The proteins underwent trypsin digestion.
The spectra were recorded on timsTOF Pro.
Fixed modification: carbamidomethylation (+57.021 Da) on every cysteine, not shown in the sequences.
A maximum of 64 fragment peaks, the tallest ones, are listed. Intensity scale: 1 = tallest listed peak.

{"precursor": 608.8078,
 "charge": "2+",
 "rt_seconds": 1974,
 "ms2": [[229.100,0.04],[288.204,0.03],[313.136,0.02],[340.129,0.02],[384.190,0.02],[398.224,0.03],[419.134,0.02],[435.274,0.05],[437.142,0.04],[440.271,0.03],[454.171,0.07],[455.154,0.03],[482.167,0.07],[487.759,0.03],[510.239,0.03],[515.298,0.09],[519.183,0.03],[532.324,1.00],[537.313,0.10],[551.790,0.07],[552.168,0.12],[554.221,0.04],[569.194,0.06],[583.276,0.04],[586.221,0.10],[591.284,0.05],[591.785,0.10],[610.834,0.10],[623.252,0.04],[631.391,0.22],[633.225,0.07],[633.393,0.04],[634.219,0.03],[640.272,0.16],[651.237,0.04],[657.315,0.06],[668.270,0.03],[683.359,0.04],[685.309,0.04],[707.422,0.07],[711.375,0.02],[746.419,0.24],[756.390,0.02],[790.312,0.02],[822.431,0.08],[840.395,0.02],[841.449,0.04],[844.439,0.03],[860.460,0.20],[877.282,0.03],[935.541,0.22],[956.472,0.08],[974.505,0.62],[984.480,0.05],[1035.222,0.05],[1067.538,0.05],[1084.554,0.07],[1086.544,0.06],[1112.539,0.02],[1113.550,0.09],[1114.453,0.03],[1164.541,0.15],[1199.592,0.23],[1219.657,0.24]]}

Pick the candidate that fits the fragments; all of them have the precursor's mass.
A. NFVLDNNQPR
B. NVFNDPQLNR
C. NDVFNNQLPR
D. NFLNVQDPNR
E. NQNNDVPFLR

It is E, NQNNDVPFLR. Number of matched b and y ions: 1 for A, 1 for B, 1 for C, 1 for D and 10 for E.

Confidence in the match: confident, 99%
Annotated peaks: 288.204 -> y_2+; 340.129 -> b_3-NH3+; 435.274 -> y_3+; 454.171 -> b_4-NH3+; 487.759 -> y_8++; 515.298 -> y_4-NH3+; 532.324 -> y_4+; 551.790 -> y_9++; 569.194 -> b_5-NH3+; 586.221 -> b_5+; 631.391 -> y_5+; 668.270 -> b_6-NH3+; 746.419 -> y_6+; 860.460 -> y_7+; 974.505 -> y_8+; 1084.554 -> y_9-H2O+